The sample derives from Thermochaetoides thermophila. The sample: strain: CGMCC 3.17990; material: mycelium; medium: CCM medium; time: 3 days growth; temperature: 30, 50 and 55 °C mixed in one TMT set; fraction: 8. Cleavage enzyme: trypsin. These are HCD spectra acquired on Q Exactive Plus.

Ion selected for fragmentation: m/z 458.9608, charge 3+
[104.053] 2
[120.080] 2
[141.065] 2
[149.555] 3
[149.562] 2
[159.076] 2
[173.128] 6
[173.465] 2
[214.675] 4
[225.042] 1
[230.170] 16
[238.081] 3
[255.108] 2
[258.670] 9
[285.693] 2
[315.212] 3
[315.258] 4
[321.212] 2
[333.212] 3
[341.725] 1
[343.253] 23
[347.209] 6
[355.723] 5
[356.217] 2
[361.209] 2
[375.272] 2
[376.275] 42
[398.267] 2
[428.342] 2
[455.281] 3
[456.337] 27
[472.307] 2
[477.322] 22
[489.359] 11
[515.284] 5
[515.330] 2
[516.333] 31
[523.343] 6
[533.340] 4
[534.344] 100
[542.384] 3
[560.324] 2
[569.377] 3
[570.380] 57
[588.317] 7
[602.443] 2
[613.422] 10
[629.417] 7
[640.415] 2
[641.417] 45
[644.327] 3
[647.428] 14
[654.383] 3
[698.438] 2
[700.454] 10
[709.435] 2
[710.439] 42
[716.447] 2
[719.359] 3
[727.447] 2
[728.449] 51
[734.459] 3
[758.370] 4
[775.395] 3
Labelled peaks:
376.275,y1
477.322,y2
534.344,y3
647.428,y4
734.459,y5
343.253,b1
456.337,b2
570.380,b3
641.417,b4
728.449,b5
516.333,y3-H2O
258.670,y3-H2O 2+
629.417,y4-H2O
315.212,y4-H2O 2+
716.447,y5-H2O
710.439,b5-H2O
315.258,a1
428.342,a2
542.384,a3
613.422,a4
700.454,a5
141.065,int. AS-H2O
159.076,int. AS
230.170,whole tag
Match: [TMT6plex]-LINASIGTK[TMT6plex] [secure]
Chemical formula: C56[13C]8H113N13[15N]2O17 | Theoretical neutral mass: 1373.8648 Da | Precursor error: -3.1 ppm | Matched intensity: 81% | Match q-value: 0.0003 | Order not shown by the fragments: none